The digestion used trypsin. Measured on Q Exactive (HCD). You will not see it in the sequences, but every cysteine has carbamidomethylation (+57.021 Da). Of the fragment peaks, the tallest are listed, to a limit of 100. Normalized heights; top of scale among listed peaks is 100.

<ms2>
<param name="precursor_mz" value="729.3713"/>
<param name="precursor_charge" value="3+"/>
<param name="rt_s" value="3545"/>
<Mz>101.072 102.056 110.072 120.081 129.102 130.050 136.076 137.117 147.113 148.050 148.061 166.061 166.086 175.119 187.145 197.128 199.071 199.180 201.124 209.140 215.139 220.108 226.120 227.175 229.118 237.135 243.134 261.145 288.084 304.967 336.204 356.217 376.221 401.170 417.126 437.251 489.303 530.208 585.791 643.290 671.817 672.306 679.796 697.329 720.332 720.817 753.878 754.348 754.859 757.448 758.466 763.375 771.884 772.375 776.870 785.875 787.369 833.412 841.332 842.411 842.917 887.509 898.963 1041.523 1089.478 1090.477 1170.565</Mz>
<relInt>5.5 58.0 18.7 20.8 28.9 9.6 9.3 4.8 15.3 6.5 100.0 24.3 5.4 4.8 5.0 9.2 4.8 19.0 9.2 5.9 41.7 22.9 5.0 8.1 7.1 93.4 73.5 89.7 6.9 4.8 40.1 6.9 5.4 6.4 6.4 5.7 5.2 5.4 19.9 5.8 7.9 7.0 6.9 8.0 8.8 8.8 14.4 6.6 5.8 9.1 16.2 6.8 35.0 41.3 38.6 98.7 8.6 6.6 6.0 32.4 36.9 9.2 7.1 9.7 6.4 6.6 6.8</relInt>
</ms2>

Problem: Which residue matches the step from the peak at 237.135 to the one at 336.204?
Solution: The difference is 99.069, which corresponds to valine (V), residue mass 99.068.

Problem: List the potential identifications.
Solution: VHVTKDM(ox)TLEGDDLILEIE
Match probability: 99%

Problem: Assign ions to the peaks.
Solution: y1 +E (148.061), y2 +I (261.145), b2 +VH (237.135), b3 +V (336.204), b4 +T (437.251), b9 (1041.523), b10 +E (1170.565), b10++ (585.791), b12++ +GD (671.817), b14++ +DL (785.875), b15++ +I (842.411), b16++ +L (898.963), y1-H2O (130.050), y2-H2O (243.134), b13-H2O++ (720.332), b13-NH3++ (720.817), b14-H2O++ (776.870), b15-H2O++ (833.412), a2 (209.140), internal TL-CO (187.145), internal TL-H2O (197.128), internal LI-CO (199.180), internal VT (201.124), internal TL (215.139), internal LI (227.175), internal DL (229.118), internal GDD (288.084), internal ILE (356.217), internal GDDL (401.170), internal EGDD (417.126), E immonium (102.056), H immonium (110.072), b15++ M+1 (842.917)

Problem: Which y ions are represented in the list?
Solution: y1 and y2.

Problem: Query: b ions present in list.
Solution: b2, b3, b4, b9, b10, b12, b14, b15 and b16.